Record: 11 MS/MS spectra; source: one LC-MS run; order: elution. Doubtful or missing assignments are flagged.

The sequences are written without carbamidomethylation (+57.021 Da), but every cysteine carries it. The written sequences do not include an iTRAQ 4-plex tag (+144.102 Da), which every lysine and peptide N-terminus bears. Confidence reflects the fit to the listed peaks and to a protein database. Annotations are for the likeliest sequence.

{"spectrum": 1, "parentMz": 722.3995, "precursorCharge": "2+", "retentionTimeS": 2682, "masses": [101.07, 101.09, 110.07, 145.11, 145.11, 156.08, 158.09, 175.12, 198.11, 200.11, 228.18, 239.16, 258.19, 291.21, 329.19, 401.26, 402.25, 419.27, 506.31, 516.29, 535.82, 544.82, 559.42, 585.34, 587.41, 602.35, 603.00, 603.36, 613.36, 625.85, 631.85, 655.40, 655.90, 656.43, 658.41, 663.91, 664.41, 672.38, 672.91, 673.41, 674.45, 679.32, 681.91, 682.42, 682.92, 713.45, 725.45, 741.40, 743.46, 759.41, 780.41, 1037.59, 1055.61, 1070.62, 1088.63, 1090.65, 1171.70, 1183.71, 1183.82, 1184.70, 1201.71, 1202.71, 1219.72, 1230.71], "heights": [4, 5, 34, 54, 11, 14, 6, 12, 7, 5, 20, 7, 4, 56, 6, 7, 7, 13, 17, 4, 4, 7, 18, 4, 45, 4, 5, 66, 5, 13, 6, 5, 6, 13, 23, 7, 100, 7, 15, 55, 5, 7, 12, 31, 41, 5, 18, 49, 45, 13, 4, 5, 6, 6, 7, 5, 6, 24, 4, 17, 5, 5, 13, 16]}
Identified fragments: y1 (291.21); y2 (419.27); y3 (506.31); y4 (603.36); b1 (258.19); b3 (587.41); b4 (674.45); y2-H2O (401.26); y2-NH3 (402.25); y4-H2O (585.34); y5-H3PO4 (672.38); y6-H3PO4 (759.41); y8-H3PO4 (1088.63); y8-H3PO4++ (544.82); b4-H2O (656.43); b5-H3PO4 (743.46); b8-H3PO4 (1055.61); a3 (559.42); parent-H3PO4++ (673.41); immonium Q (101.07); whole tag (145.11)
Ranked matches:
* LGKSS(ph)PSQK, probability 0.50
* IGKSS(ph)PSQK, probability 0.50

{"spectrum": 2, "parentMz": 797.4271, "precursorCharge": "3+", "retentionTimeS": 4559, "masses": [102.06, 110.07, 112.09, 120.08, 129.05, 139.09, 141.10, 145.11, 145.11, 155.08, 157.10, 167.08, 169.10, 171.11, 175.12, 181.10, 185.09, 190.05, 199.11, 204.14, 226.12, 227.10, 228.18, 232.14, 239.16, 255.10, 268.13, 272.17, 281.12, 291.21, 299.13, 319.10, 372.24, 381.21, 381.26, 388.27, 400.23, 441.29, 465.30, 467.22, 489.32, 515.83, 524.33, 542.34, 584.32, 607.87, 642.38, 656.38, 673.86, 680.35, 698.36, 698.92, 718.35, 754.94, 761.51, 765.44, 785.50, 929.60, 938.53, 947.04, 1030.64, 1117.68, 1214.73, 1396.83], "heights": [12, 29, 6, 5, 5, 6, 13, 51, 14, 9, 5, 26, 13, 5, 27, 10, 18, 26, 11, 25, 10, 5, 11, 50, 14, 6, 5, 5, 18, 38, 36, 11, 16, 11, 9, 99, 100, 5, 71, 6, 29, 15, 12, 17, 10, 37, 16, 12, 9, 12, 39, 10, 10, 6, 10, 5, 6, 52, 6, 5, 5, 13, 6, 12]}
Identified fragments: y1 (291.21); y2 (388.27); y3 (489.32); y4 (761.51); y4++ (381.26); y6 (929.60); y6++ (465.30); y7 (1030.64); y7++ (515.83); y8 (1117.68); y9 (1214.73); y9++ (607.87); b1 (232.14); b3 (400.23); b5 (584.32); b6 (698.36); y10-H3PO4++ (642.38); y11-H3PO4 (1396.83); y11-H3PO4++ (698.92); y16-H3PO4++ (947.04); b6-H2O (680.35); a1 (204.14); a3 (372.24); int(PA-CO) (141.10); int(PS-CO) (157.10); int(PS-H2O) (167.08); int(PA) (169.10); int(PT-CO) (171.11); int(PT-H2O) (181.10); int(PS) (185.09); int(PT) (199.11); int(PSN-H2O) (281.12); int(PSN) (299.13); int(PAK) (441.29); int(PAPSN) (467.22); int(TPAK) (542.34); whole tag (145.11)
Ranked matches:
* SPAPSNPTLS(ph)PSTPAKTPK, probability 0.99

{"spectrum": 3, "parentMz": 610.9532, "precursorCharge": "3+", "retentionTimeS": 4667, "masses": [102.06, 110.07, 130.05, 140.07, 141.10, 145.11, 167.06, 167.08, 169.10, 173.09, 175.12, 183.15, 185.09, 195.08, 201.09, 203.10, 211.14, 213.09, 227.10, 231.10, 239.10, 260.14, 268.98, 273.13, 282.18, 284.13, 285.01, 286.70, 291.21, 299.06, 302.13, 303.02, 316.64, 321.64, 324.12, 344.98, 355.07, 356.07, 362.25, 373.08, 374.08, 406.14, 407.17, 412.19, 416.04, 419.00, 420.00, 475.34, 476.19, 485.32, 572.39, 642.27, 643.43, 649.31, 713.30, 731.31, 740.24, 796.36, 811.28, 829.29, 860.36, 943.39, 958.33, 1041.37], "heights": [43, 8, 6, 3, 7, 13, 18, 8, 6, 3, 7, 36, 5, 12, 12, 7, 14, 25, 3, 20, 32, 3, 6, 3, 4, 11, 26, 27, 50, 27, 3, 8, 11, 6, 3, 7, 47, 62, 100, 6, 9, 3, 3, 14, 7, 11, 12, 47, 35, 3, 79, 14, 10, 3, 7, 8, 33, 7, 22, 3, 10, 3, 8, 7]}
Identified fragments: y1 (291.21); y2 (362.25); y3 (475.34); y4 (572.39); y4++ (286.70); y5 (643.43); b1 (260.14); b2 (407.17); b6 (829.29); b7 (958.33); b3-H3PO4 (476.19); b5-H2O (740.24); b6-H3PO4 (731.31); b6-H2O (811.28); b7-H3PO4 (860.36); b8-H2O (1041.37); int(AP-CO) (141.10); int(PS-H2O) (167.08); int(AP) (169.10); int(AE-CO) (173.09); int(PL-CO) (183.15); int(PS) (185.09); int(AE) (201.09); int(ET-CO) (203.10); int(PL) (211.14); int(ET-H2O) (213.09); int(ET) (231.10); int(APL) (282.18); int(AET-H2O) (284.13); int(AET) (302.13); immonium E (102.06); whole tag (145.11)
Ranked matches:
* DM(ox)S(ph)PSAETEAPLAK, probability 0.99

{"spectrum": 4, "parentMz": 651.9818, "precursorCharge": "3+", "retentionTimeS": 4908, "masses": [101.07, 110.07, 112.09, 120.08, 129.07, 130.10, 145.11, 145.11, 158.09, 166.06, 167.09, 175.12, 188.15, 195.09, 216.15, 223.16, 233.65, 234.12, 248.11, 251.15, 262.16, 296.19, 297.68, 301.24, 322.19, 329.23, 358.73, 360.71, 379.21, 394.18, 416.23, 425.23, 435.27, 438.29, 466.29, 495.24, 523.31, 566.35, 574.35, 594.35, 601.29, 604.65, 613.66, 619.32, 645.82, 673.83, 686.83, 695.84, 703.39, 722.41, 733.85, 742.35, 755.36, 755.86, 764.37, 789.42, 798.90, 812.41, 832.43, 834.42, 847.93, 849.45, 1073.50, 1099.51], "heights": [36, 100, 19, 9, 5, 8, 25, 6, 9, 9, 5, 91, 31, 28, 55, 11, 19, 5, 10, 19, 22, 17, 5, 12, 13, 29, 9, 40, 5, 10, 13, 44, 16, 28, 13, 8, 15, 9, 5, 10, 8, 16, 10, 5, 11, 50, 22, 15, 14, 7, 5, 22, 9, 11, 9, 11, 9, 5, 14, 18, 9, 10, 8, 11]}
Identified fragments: y1 (175.12); y3 (435.27); y4++ (296.19); y5++ (360.71); y6 (849.45); y6++ (425.23); b1 (216.15); b2 (329.23); b3 (466.29); b3++ (233.65); b4 (523.31); b4++ (262.16); b5 (594.35); b5++ (297.68); b6 (722.41); y1-NH3 (158.09); y4-NH3 (574.35); y5-NH3 (703.39); y6-NH3 (832.43); y6-H2O++ (416.23); y12-H3PO4++ (695.84); y13-H3PO4++ (764.37); a1 (188.15); a2 (301.24); a3 (438.29); a5 (566.35); parent-H3PO4+++ (619.32); int(GA) (129.07); int(HG-CO) (167.09); int(HG) (195.09); int(LH-CO) (223.16); int(LH) (251.15); int(LHGA) (379.21); int(HGAQ) (394.18); immonium Q (101.07); immonium H (110.07); immonium R-NH3 (112.09); immonium F (120.08); whole tag (145.11)
Ranked matches:
* ALHGAQTS(ph)DEERFLR, probability 0.50
* ALHGAQT(ph)SDEERFLR, probability 0.50

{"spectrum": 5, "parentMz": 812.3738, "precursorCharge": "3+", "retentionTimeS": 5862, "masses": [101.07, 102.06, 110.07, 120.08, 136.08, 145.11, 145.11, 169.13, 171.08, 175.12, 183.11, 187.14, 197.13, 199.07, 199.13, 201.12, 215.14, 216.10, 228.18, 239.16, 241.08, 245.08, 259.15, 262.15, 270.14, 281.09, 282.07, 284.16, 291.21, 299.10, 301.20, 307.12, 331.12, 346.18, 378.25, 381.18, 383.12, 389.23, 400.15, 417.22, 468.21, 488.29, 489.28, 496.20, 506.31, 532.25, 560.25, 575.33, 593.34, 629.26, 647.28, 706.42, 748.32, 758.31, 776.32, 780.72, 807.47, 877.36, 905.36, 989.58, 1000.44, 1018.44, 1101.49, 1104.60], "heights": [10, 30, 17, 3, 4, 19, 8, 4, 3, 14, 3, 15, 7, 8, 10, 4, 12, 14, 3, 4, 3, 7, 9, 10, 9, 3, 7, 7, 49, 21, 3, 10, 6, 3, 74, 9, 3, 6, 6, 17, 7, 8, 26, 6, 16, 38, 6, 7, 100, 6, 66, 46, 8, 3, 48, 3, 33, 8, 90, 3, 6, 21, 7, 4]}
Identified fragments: y1 (291.21); y2 (378.25); y3 (506.31); y4 (593.34); y5 (706.42); y6 (807.47); b1 (259.15); b2 (346.18); b3 (417.22); b4 (532.25); b5 (647.28); b6 (776.32); b7 (905.36); b8 (1018.44); y3-H2O (488.29); y3-NH3 (489.28); y4-H2O (575.33); y8-H3PO4 (989.58); y9-H3PO4 (1104.60); b5-H2O (629.26); b6-H2O (758.31); b8-H2O (1000.44); b9-H2O (1101.49); a3 (389.23); a6 (748.32); a7 (877.36); int(LS-H2O) (183.11); int(LT-CO) (187.14); int(LT-H2O) (197.13); int(LS) (201.12); int(LT) (215.14); int(TN) (216.10); int(DE) (245.08); int(S(ph)L) (281.09); int(TND) (331.12); immonium Q (101.07); immonium E (102.06); whole tag (145.11)
Ranked matches:
* NSADDEELTNDS(ph)LTLSQSK, probability 0.95

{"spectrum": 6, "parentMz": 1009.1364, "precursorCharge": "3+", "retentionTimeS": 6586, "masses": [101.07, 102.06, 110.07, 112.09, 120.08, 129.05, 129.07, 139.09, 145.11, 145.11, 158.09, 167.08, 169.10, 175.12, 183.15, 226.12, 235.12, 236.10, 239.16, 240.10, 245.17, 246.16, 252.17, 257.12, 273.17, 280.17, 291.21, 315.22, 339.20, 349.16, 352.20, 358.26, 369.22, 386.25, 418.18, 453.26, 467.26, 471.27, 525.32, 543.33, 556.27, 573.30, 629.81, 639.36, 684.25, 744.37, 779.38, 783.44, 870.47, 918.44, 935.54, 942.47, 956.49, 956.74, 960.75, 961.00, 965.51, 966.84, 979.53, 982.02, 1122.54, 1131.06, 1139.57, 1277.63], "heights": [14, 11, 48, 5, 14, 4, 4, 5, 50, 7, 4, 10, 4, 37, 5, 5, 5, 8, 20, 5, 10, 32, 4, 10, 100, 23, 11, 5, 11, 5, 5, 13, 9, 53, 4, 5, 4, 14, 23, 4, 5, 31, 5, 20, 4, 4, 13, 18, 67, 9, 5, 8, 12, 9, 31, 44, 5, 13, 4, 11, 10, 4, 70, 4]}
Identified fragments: y1 (175.12); y2 (246.16); y5 (573.30); y7 (783.44); y8 (870.47); y11 (1139.57); y14++ (744.37); b1 (273.17); b2 (386.25); y1-NH3 (158.09); y5-NH3 (556.27); y11-NH3 (1122.54); y12-H2O++ (629.81); b2-NH3 (369.22); b5-H3PO4 (639.36); a1 (245.17); a2 (358.26); int(PA) (169.10); int(QP) (226.12); int(HP) (235.12); int(QQ) (257.12); int(PLQ) (339.20); int(PNH) (349.16); int(PLQQ) (467.26); int(PAS(ph)PNH) (684.25); immonium Q (101.07); immonium E (102.06); immonium H (110.07); immonium R-NH3 (112.09); whole tag (145.11)
Ranked matches:
* QIPSS(ph)PLQQPAS(ph)PNHPGDSPLPTEAR, probability 0.70
* QIPS(ph)SPLQQPAS(ph)PNHPGDSPLPTEAR, probability 0.15

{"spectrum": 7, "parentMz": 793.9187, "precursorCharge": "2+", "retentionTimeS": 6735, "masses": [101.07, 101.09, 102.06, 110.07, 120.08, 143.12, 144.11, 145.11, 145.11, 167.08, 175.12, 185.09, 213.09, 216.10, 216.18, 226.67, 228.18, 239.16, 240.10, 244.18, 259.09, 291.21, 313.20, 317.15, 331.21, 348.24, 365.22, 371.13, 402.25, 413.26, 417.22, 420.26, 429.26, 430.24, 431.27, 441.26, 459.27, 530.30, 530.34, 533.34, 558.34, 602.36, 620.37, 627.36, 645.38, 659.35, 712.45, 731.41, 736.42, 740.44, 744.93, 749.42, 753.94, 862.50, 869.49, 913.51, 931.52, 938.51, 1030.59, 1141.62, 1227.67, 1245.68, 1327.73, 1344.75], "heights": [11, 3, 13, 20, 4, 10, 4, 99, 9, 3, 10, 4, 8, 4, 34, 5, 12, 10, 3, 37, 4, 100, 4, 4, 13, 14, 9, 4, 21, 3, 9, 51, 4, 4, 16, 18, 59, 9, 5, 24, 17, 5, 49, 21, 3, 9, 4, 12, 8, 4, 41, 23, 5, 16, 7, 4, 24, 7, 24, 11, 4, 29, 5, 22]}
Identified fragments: y1 (291.21); y2 (420.26); y3 (533.34); y4 (620.37); y5 (749.42); y6 (862.50); b1 (244.18); b2 (331.21); b3 (459.27); b4 (558.34); y2-H2O (402.25); y4-H2O (602.36); y5-H2O (731.41); y7-H3PO4 (931.52); y8-H3PO4 (1030.59); y10-H3PO4 (1245.68); b2-H2O (313.20); b3-H2O (441.26); b5-H3PO4 (627.36); b6-H3PO4 (740.44); b7-H3PO4 (869.49); a1 (216.18); a3 (431.27); a4 (530.34); parent-H3PO4++ (744.93); int(SQ) (216.10); immonium Q (101.07); immonium E (102.06); whole tag (145.11)
Ranked matches:
* VSQVS(ph)LESLEK, probability 0.99

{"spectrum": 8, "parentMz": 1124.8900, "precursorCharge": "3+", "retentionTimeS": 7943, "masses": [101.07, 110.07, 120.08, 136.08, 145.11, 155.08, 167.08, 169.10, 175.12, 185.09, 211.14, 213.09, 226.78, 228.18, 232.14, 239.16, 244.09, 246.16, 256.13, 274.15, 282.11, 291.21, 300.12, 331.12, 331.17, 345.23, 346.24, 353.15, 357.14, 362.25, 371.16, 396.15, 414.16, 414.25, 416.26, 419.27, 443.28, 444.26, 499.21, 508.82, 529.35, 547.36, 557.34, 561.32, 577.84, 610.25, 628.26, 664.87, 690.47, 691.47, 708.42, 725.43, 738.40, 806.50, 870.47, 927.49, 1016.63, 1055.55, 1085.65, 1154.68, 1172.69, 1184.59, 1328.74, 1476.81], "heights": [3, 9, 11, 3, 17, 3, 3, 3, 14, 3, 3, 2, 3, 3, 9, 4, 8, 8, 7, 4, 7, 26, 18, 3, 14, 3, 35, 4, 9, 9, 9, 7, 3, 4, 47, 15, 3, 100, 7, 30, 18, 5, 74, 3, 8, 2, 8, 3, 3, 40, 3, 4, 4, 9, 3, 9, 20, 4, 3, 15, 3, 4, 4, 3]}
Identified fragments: y1 (291.21); y2 (362.25); y3 (419.27); y4 (691.47); y4++ (346.24); y5 (806.50); y7 (1016.63); y7++ (508.82); b1 (274.15); b2 (331.17); b3 (444.26); b4 (557.34); b6 (725.43); b8 (927.49); b9 (1055.55); b10 (1184.59); y8-H3PO4 (1085.65); y9-H3PO4 (1172.69); a1 (246.16); a3 (416.26); a4 (529.35); int(GP) (155.08); int(PS-H2O) (167.08); int(PA) (169.10); int(PS) (185.09); int(LP) (211.14); int(DQ) (244.09); int(PAS) (256.13); int(PSD-H2O) (282.11); int(PSD) (300.12); int(SDQ) (331.12); int(GPSD) (357.14); int(PASD) (371.16); int(PASDQ) (499.21); int(PASDQE) (628.26); immonium Q (101.07); immonium F (120.08); whole tag (145.11)
Ranked matches:
* EGLLPASDQEAGGPSDIFSSSS(ph)PLDKGAK, probability 0.80
* EGLLPASDQEAGGPSDIFSSS(ph)SPLDKGAK, probability 0.05

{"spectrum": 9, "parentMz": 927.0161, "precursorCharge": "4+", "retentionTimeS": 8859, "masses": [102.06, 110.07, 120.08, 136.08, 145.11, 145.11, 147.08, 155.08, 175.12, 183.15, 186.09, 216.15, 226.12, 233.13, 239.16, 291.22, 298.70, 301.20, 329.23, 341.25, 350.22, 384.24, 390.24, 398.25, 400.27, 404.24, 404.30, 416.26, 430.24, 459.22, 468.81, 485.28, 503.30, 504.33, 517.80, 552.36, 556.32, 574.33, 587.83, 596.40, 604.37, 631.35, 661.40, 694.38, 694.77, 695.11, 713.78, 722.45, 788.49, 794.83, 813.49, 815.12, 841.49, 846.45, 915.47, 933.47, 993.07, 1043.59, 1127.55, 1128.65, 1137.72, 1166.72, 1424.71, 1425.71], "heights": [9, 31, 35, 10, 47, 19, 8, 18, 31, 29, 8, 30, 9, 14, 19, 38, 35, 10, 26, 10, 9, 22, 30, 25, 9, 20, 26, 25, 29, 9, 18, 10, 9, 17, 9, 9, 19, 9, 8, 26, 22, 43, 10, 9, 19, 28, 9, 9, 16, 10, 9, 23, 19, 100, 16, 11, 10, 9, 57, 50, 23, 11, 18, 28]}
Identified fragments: y1 (175.12); y4 (430.24); y8 (846.45); b1 (216.15); b2 (329.23); b3 (416.26); b4 (503.30); b5 (574.33); b6 (631.35); b8 (841.49); b11++ (604.37); b18+++ (694.77); y9-H3PO4 (915.47); y11-H3PO4 (1127.55); y14-H3PO4 (1424.71); b3-H2O (398.25); b4-H2O (485.28); b5-H2O (556.32); a8 (813.49); int(AGP) (226.12); immonium Y (136.08); whole tag (145.11); b18+++ M+1 (695.11); y14-H3PO4 M+1 (1425.71)
Ranked matches:
* ALSSAGPIPIRPPIVPVKTPTVPDS(ph)PGYVGPTR, probability 0.90

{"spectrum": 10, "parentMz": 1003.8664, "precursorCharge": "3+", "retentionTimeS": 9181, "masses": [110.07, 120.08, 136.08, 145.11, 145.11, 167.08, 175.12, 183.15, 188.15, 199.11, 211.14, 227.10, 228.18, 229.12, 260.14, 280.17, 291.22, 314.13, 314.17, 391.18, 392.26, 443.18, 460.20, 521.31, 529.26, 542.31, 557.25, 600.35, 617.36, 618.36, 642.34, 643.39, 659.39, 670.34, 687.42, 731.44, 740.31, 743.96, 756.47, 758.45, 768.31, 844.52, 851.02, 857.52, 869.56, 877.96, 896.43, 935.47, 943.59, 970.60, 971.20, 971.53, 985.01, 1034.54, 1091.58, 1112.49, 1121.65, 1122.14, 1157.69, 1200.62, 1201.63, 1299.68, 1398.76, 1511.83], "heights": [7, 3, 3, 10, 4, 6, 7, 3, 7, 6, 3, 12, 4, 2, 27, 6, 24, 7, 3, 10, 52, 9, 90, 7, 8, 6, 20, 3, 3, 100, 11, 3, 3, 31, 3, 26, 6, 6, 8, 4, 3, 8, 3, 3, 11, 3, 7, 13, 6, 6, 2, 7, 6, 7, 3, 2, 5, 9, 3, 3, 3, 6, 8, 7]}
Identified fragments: y1 (291.22); y2 (392.26); y3 (521.31); y4 (618.36); y5 (731.44); y6 (844.52); y7 (943.59); y9 (1157.69); y11++ (743.96); y13++ (851.02); y18++ (1121.65); b1 (260.14); b2 (391.18); b5 (768.31); y4-H2O (600.35); b3-H3PO4 (460.20); b4-H3PO4 (557.25); b5-H3PO4 (670.34); b7-H3PO4 (896.43); b14-H3PO4++ (877.96); b15-H3PO4++ (935.47); b16-H3PO4++ (985.01); b17-H3PO4++ (1034.54); a5 (740.31); parent-H3PO4+++ (971.20); int(PL-CO) (183.15); int(PE-CO) (199.11); int(PL) (211.14); int(PE) (227.10); int(EV) (229.12); int(PES) (314.13); int(DVV) (314.17); int(PESE) (443.18); whole tag (145.11); parent-H3PO4+++ M+1 (971.53); y18++ M+1 (1122.14)
Ranked matches:
* DMS(ph)PLPESEVTLGKDVVILPETK, probability 0.99

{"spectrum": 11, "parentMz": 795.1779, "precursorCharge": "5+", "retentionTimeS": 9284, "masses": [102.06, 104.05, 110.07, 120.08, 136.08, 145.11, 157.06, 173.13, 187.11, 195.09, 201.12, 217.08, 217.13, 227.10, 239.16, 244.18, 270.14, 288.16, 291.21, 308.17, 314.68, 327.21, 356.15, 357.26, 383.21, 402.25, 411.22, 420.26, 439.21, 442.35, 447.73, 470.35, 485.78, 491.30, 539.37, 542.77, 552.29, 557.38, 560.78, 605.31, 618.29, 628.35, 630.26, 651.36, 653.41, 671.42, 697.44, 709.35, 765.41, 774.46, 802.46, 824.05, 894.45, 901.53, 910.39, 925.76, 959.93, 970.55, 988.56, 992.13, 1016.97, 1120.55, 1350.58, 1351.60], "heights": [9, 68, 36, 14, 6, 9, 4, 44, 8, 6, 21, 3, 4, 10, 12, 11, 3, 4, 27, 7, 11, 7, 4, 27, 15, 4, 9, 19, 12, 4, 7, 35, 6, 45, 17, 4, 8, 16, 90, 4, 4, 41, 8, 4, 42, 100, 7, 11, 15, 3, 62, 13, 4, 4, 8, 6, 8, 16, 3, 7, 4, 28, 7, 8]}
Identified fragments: y1 (291.21); y2 (420.26); y3 (491.30); y4 (628.35); y4++ (314.68); y5 (765.41); y5++ (383.21); y6 (894.45); y6++ (447.73); y8 (1120.55); y8++ (560.78); y9++ (618.29); b1 (244.18); b2 (357.26); b3 (470.35); b4 (557.38); b5 (671.42); b6 (802.46); b7 (901.53); b8 (988.56); y2-H2O (402.25); y11-H3PO4++ (709.35); y15-H3PO4++ (910.39); y16-H3PO4++ (959.93); b4-H2O (539.37); b5-H2O (653.41); b8-H2O (970.55); a3 (442.35); a6 (774.46); int(LS-CO) (173.13); int(VS) (187.11); int(GH) (195.09); int(LS) (201.12); int(SE) (217.08); int(EP) (227.10); int(SIS-H2O) (270.14); int(SIS) (288.16); int(GHL) (308.17); int(PEE) (356.15); int(PFGH) (439.21); int(PFGHL) (552.29); int(PEEHH) (630.26); int(PFGHLV) (651.36); immonium E (102.06); immonium M (104.05); immonium H (110.07); immonium F (120.08); whole tag (145.11)
Ranked matches:
* VILSNMVSISSEPFGHLVDDGDIS(ph)DPEEHHAEK, probability 0.95

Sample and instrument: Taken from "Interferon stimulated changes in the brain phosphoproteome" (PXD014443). organism=Mus musculus. Experimental condition: material: primary astrocytes; extract: singly phosphorylated peptides; fraction: 2. The peptides result from digestion with trypsin. MS used: Q Exactive.